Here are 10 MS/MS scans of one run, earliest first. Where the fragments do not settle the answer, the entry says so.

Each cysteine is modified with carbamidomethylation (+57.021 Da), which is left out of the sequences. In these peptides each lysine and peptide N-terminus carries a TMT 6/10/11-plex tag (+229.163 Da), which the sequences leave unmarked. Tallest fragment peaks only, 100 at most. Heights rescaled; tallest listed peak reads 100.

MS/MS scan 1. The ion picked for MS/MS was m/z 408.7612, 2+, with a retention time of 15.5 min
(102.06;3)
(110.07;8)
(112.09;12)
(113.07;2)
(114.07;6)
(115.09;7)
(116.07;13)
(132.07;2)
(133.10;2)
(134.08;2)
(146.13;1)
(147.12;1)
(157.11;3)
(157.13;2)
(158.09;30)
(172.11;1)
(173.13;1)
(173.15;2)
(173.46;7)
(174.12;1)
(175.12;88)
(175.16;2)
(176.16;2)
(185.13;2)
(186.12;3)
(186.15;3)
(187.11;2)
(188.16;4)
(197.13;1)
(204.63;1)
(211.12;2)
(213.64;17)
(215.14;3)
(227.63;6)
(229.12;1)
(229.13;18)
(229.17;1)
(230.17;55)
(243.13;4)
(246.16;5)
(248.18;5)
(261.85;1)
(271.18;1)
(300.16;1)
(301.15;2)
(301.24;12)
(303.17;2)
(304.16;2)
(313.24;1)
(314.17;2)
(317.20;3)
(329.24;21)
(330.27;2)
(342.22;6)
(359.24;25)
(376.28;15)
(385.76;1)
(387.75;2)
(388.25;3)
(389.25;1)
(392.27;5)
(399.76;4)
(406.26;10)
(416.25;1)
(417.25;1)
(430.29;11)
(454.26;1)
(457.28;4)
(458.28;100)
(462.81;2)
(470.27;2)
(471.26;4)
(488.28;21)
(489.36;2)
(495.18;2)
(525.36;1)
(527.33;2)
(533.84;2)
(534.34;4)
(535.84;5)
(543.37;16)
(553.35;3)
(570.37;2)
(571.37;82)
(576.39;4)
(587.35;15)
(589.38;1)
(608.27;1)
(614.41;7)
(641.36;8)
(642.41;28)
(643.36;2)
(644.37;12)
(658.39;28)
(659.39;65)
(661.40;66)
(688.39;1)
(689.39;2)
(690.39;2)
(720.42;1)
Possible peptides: none found

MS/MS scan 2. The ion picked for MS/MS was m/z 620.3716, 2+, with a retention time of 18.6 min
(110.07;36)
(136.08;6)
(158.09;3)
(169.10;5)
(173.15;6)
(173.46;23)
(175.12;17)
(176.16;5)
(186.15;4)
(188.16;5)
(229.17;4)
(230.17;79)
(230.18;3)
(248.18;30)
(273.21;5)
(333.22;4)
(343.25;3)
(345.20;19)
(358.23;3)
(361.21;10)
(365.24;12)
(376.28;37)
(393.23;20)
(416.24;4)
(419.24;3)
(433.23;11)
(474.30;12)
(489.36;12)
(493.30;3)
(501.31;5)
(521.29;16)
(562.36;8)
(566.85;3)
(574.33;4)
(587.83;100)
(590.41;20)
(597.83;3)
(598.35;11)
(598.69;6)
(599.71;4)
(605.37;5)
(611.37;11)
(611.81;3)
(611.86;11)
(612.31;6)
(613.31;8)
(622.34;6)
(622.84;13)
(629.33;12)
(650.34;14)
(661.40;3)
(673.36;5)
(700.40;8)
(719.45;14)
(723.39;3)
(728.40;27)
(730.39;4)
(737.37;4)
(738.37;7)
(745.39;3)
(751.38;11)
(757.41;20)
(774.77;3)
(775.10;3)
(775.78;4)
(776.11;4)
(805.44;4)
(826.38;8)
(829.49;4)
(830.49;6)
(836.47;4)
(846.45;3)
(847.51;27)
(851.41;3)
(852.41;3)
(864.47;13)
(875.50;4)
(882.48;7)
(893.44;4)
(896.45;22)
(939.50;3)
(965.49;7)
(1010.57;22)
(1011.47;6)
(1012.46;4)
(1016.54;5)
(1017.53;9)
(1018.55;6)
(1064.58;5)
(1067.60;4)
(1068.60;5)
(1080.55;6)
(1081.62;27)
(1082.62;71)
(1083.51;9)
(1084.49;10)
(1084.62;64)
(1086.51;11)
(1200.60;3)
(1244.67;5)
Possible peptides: no peptide assigned

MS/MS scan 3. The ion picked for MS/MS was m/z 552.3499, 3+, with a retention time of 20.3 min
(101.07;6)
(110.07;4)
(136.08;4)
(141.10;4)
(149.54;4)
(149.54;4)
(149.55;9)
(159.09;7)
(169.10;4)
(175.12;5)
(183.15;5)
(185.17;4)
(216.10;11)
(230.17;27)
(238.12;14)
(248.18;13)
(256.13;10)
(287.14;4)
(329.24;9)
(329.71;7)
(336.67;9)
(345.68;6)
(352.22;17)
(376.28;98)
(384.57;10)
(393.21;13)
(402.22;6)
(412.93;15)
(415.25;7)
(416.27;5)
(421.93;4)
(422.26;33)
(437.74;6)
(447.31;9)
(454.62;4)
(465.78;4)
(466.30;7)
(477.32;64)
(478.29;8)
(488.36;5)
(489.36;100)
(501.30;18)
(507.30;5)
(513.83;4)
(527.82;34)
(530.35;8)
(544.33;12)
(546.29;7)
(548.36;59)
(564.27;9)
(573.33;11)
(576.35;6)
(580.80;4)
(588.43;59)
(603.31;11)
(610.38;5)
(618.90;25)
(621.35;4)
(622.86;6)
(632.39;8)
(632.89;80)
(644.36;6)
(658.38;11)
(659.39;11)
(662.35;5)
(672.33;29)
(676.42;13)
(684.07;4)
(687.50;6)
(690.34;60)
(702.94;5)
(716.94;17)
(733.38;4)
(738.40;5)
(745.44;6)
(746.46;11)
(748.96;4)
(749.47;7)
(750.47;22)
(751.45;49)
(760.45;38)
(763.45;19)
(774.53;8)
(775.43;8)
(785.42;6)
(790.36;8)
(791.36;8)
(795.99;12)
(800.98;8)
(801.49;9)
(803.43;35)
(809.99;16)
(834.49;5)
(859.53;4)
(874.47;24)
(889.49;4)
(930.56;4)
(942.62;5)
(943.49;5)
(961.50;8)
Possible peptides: unknown

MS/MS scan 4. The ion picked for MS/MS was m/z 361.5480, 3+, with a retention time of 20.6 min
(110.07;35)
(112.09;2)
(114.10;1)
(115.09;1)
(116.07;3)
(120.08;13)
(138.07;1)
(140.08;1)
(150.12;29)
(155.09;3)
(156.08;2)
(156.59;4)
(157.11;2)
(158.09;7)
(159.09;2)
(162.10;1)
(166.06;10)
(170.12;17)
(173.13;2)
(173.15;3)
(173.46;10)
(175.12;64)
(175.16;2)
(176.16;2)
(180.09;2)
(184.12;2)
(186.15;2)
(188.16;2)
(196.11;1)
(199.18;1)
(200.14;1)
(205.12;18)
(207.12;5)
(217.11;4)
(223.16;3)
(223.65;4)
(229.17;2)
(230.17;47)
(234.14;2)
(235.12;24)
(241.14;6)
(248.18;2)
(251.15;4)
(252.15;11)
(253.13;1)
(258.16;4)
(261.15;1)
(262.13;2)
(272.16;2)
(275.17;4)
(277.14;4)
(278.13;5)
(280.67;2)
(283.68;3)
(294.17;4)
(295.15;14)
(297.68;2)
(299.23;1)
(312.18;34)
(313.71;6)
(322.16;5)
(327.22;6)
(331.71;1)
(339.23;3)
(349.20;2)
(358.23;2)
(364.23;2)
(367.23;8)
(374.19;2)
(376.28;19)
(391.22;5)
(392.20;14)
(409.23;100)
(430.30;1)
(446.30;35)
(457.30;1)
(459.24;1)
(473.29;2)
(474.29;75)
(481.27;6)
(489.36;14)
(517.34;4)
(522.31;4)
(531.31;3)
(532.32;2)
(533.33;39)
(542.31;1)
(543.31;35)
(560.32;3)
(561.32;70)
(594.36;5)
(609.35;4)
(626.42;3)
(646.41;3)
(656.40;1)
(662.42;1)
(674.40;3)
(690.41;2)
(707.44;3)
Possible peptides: no peptide assigned

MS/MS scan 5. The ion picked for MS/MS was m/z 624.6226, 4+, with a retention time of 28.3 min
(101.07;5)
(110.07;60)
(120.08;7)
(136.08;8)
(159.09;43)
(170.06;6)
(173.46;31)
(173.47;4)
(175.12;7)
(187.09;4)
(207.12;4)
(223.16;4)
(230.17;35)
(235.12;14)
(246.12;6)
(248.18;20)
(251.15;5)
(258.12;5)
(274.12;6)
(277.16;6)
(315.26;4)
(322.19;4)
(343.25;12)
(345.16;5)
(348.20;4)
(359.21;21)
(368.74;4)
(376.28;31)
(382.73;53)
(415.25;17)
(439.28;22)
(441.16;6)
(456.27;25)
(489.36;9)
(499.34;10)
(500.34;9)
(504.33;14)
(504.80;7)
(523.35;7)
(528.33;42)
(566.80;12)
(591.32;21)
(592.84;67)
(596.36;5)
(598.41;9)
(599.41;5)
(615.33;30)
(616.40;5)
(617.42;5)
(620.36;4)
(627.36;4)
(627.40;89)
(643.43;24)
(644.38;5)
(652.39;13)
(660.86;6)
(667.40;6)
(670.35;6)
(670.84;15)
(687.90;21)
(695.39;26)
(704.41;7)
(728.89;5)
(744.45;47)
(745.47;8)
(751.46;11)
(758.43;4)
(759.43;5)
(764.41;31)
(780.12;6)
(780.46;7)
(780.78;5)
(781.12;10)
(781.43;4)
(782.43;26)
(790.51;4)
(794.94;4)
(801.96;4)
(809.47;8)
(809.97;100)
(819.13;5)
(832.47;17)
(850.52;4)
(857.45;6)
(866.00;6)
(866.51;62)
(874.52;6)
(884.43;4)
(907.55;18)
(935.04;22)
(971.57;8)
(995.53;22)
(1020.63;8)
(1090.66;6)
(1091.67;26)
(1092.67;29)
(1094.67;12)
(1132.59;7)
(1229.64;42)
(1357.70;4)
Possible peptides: unknown
Seems to contain ions of: LGVVFEK (2+, m/z 625.40): 376.28 (y1), 499.34 (b3), 598.41 (b4), 652.39 (y3), 751.46 (y4), 850.52 (y5), 874.52 (b6), 907.55 (y6)

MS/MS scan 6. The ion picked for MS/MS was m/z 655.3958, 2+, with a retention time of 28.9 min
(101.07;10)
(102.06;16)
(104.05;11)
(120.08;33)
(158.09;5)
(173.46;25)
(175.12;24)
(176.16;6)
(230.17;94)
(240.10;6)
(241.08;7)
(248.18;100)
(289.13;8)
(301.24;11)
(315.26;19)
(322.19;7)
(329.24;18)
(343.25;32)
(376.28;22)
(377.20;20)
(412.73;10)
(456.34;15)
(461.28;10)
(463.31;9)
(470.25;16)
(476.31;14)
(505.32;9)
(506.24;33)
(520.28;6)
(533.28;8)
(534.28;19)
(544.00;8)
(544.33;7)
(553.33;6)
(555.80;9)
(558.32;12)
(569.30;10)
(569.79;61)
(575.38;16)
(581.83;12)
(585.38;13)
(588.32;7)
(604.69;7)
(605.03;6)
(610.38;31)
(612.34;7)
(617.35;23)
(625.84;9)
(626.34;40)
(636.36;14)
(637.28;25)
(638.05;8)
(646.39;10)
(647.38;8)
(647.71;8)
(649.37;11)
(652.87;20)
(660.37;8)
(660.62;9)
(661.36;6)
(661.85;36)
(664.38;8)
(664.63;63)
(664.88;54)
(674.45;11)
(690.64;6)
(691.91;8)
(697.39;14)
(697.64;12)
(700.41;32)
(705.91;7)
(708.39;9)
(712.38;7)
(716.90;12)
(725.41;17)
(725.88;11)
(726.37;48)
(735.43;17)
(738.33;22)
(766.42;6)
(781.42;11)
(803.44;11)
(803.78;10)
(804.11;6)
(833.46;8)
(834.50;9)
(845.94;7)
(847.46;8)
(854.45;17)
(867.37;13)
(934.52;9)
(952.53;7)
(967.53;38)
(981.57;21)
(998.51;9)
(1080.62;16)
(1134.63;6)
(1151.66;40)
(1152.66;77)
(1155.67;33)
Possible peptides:
1. ILEDFSK (0.85)
Modified residues: only the fixed ones | Calculated monoisotopic mass: 1308.7695 Da | Precursor error: +5.8 ppm | Protein match: Superkiller complex protein 2 (SKIC2, Q15477) | Residues: 940-946 | Order not shown by the fragments: none
Ions assigned: 376.28 (y1 +K), 463.31 (y2 +S), 610.38 (y3 +F), 725.41 (y4 +D), 854.45 (y5 +E), 967.53 (y6 +L), 343.25 (b1 +I), 456.34 (b2 +L), 585.38 (b3 +E), 700.41 (b4 +D), 315.26 (a1), 646.39 (prec-H2O^2), 102.06 (E immonium), 120.08 (F immonium), 230.17 (intact tag)

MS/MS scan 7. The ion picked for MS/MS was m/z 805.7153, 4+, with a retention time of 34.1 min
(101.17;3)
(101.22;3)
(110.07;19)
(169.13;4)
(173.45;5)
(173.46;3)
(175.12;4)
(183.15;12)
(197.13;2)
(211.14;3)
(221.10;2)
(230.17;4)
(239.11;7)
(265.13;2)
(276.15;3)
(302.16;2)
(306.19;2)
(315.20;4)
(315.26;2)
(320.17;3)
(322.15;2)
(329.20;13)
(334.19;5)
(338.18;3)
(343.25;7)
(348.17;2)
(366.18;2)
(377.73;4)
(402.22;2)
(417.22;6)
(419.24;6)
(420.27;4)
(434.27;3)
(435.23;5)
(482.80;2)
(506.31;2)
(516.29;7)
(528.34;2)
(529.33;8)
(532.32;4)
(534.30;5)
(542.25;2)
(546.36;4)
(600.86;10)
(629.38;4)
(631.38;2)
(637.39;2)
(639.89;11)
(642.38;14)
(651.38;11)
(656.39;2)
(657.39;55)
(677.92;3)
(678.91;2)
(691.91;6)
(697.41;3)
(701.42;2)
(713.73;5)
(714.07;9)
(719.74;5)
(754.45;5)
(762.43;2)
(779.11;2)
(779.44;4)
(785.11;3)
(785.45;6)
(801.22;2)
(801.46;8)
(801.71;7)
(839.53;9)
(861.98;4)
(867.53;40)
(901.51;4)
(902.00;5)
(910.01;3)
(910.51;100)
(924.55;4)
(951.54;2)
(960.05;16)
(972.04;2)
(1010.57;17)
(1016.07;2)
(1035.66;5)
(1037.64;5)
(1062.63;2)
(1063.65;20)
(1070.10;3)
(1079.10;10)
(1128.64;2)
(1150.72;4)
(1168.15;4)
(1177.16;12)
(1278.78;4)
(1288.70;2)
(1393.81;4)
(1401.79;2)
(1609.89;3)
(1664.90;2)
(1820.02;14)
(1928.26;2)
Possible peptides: no reliable match

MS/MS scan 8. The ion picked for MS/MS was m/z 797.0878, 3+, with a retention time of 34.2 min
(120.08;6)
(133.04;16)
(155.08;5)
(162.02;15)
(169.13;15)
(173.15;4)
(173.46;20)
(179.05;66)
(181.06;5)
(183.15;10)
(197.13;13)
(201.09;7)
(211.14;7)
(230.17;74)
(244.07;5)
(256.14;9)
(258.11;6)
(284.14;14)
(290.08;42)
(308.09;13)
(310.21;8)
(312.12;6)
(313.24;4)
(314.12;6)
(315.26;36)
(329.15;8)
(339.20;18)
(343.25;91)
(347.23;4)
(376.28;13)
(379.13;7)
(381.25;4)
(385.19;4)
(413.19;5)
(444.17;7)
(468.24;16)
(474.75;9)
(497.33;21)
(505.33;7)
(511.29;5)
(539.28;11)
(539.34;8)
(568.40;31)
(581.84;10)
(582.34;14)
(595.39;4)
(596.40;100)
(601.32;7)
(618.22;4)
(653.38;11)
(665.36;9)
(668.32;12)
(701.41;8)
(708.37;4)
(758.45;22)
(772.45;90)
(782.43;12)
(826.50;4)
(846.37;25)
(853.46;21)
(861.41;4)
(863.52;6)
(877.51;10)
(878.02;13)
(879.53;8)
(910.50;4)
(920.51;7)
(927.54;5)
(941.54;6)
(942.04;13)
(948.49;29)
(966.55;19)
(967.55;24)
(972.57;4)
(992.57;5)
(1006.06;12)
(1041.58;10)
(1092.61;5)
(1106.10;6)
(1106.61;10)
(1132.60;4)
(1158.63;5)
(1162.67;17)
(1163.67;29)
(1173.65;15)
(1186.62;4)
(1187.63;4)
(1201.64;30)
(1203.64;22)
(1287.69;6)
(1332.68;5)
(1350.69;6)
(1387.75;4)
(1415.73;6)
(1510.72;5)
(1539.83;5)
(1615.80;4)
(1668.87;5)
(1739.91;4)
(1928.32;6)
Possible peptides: no peptide assigned

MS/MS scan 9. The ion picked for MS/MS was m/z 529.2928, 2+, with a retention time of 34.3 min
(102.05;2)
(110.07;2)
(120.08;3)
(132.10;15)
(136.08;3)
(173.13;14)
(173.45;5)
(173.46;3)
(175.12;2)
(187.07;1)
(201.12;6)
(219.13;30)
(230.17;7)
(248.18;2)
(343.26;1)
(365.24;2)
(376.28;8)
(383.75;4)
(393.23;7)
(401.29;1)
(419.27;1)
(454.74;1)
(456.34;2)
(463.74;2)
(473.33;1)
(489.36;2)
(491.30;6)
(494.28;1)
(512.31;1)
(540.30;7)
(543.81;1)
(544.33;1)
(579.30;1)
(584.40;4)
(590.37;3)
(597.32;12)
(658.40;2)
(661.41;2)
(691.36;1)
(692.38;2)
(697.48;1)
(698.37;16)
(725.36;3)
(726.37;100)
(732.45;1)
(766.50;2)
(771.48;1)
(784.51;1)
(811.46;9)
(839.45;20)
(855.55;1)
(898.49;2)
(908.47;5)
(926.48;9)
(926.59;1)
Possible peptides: no peptide assigned
Seems to contain ions of: LLQLSAAAVDK (3+, m/z 529.67): 376.28 (y1), 456.34 (b2), 491.30 (y2), 584.40 (b3), 590.37 (y3), 661.41 (y4), 697.48 (b4), 732.45 (y5), 784.51 (b5), 855.55 (b6), 926.59 (b7)

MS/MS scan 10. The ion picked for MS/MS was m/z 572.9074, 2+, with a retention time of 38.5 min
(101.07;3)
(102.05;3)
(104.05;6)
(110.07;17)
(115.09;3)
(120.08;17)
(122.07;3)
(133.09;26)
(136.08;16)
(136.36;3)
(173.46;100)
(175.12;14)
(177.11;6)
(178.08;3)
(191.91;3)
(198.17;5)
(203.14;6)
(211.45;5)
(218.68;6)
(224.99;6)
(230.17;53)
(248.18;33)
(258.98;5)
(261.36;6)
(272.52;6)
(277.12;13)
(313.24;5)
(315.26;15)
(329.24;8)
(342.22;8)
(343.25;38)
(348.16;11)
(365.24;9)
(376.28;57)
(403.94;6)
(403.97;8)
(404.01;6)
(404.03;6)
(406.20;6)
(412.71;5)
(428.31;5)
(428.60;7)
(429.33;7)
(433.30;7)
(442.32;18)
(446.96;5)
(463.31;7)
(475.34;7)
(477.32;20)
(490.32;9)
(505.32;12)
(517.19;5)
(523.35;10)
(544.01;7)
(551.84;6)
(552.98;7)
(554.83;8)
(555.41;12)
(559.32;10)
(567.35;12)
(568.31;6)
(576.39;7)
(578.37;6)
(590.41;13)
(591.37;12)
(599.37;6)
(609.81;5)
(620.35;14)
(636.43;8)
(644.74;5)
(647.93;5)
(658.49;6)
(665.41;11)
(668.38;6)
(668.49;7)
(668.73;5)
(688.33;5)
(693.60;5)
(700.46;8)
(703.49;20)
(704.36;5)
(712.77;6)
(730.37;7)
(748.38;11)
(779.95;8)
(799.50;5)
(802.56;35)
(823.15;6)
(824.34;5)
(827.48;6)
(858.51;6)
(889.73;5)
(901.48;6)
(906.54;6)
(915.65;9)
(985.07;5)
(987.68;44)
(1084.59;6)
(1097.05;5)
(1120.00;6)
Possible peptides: unknown

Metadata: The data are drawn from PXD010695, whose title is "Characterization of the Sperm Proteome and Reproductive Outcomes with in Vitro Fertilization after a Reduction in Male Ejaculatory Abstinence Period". Sample: Homo sapiens. Sample details: material: sperm from semen; clinical group: normal. The digest was prepared with trypsin. These are HCD spectra acquired on Orbitrap Fusion.